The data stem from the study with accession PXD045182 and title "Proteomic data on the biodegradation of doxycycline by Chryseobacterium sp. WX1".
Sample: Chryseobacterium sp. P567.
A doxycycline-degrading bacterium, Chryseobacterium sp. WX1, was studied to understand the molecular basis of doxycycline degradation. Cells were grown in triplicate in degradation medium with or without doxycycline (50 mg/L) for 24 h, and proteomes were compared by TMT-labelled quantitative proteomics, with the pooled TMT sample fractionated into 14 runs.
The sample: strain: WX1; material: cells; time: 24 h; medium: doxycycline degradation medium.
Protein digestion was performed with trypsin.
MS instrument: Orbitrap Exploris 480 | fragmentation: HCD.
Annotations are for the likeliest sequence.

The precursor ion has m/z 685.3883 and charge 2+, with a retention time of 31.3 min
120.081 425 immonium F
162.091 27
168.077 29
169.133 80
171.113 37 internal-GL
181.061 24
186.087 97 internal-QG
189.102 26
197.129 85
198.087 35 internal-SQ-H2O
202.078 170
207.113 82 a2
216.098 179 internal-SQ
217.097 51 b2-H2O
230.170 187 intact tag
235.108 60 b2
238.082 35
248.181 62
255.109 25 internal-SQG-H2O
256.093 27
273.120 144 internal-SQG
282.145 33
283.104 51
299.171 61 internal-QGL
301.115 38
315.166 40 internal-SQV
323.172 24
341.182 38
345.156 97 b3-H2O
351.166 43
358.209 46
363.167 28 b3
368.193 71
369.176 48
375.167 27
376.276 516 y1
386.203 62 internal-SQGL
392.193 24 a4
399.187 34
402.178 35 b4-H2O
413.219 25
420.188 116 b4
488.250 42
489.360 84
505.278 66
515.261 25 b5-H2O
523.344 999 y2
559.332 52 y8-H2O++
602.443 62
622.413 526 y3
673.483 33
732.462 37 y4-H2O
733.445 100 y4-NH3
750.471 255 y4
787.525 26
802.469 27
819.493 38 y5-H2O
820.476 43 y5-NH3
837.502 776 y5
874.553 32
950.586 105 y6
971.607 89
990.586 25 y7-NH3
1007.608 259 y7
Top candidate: FSQGLSQVFK[+229.1629]
Conf.: high
Other possibilities: none found
PTMs: a TMT 6/10/11-plex tag on K10
Chemical formula: C61[13C]4H101N14[15N]O17
Calculated mass: 1368.7604 Da
Explained intensity: 79%
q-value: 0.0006
Order taken from the database: F1-S2